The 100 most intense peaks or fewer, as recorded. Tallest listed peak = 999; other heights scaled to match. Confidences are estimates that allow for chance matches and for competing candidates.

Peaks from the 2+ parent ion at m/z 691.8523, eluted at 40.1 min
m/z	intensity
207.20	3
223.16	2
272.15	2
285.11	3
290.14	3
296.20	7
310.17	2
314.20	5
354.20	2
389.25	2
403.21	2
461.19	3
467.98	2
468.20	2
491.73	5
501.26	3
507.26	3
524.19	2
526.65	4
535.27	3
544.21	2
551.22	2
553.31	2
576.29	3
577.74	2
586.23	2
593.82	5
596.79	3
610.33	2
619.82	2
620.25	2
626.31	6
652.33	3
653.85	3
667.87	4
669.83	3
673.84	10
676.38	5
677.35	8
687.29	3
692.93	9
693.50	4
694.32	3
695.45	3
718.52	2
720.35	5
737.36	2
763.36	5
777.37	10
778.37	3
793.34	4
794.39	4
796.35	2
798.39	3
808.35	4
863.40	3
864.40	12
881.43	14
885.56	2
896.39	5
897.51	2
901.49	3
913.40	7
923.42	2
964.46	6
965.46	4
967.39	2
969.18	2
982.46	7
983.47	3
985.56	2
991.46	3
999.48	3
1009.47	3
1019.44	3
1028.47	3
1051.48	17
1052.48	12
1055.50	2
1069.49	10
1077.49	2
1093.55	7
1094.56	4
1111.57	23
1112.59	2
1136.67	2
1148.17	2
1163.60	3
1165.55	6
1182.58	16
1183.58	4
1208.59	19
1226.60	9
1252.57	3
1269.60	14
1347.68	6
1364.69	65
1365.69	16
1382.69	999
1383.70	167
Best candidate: ISISTSGGSFRN[Deamidated]R
Confidence: strong
Precursor mass error: -3.6 ppm
Explained intensity: 82%
Cleavages seen: 9 of 12
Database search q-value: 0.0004
Order not fixed by the main ion series: G8-R11
Fragment matches:
- y2, 290.14
- b3-H2O, 296.20
- b3, 314.20
- y9(2+), 491.73
- y4-NH3, 576.29
- y12-H2O(2+), 626.31
- y6-NH3, 720.35
- y6, 737.36
- y7-NH3, 777.37
- y7-NH3 M+1, 778.37
- y7, 794.39
- y8-H2O, 863.40
- y8-NH3, 864.40
- y8, 881.43
- y9-H2O, 964.46
- y9-H2O M+1, 965.46
- y9, 982.46
- y9 M+1, 983.47
- y10-H2O, 1051.48
- y10-H2O M+1, 1052.48
- y10, 1069.49
- b11, 1093.55
- b11 M+1, 1094.56
- y11-NH3, 1165.55
- y11, 1182.58
- y11 M+1, 1183.58
- b12, 1208.59
- y12-NH3, 1252.57
- y12, 1269.60
- precursor, 1382.69
- precursor M+1, 1383.70

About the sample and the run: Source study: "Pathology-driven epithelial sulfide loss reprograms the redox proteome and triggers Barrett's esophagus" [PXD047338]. This sample is of Homo sapiens origin. The digesting enzyme was trypsin. Measurements were performed with timsTOF Pro 2 as the instrument.